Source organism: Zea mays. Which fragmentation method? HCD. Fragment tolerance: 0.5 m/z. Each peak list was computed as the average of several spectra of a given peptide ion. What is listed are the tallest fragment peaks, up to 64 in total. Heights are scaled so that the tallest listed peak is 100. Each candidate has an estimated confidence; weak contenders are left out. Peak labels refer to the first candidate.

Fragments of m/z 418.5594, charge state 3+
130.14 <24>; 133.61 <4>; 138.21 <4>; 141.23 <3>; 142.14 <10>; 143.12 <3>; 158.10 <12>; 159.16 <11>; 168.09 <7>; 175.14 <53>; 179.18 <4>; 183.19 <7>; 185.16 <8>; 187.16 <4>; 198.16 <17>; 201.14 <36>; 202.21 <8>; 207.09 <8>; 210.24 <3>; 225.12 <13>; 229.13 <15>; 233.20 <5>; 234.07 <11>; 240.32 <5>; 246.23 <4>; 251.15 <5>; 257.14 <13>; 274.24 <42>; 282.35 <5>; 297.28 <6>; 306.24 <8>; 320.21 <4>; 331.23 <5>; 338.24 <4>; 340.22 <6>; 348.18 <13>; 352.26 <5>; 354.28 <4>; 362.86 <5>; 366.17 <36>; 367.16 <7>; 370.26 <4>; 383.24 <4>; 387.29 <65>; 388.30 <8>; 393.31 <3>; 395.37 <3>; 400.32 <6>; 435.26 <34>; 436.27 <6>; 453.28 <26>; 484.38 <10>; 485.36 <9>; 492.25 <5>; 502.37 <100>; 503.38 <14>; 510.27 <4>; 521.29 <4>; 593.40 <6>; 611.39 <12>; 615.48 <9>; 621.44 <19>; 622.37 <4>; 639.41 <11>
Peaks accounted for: y1 +R at 175.14, y2 +V at 274.24, y3 +L at 387.29, y4 +D at 502.37, y5 +L at 615.48, b2 +DL at 229.13, b3 +H at 366.17, b4 +S at 453.28, b5 +W at 639.41, b5^2 at 320.21, y1-17 at 158.10, y3-17 at 370.26, y4-18 at 484.38, b3-18 at 348.18, b4-18 at 435.26, a2 at 201.14, a3 at 338.24, imm W at 159.16, b3 M+1 at 367.16, y3 M+1 at 388.30, b4-18 M+1 at 436.27, y4 M+1 at 503.38
Likeliest peptide: DLHSWLDLVR 0.99
Mods: none
Cleavages seen: 8 of 9
Residues the ladder does not order: D1-L2